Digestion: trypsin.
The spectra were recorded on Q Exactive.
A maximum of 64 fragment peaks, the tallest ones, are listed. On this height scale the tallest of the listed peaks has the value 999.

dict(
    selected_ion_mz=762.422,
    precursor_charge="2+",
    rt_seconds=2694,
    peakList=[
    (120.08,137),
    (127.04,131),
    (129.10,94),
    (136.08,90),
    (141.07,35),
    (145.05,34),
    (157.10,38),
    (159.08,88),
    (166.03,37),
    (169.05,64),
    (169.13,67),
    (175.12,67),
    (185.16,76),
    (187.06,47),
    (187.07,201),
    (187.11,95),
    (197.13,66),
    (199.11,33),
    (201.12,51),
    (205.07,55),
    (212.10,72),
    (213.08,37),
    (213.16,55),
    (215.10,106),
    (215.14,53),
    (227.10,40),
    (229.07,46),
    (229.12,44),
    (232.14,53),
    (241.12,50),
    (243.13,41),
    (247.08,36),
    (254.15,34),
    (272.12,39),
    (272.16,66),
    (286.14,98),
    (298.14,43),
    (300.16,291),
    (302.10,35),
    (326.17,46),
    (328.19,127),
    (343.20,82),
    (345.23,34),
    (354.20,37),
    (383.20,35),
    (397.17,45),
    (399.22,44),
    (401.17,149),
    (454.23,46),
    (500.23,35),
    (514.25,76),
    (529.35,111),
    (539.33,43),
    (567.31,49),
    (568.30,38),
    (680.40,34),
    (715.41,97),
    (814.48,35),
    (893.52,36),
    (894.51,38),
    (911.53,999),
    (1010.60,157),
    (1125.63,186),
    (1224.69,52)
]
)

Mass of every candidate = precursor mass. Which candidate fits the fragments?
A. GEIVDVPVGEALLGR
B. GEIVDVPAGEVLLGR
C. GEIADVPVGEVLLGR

(A)

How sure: 99%
Peak annotations: y9 911.53; b3 300.16; b2 187.07; y11 1125.63; y10 1010.60; internal IVD 328.19; y5 529.35; internal VD 215.10; internal VGE 286.14; y7 715.41; internal VD-CO 187.11; internal VG-CO 129.10; a2 159.08; b5 514.25; internal IV-CO 185.16; internal VP-CO 169.13; y1 175.12; a3 272.16; internal VP 197.13; internal IV 213.16; internal EI-CO 215.14; y2 232.14; y12 1224.69; internal PVGEAL 567.31; internal PVGEA 454.23; b4 399.22; internal EI 243.13; y9-NH3 894.51; internal VG 157.10; y9-H2O 893.52; y8 814.48; y3 345.23; internal PVG 254.15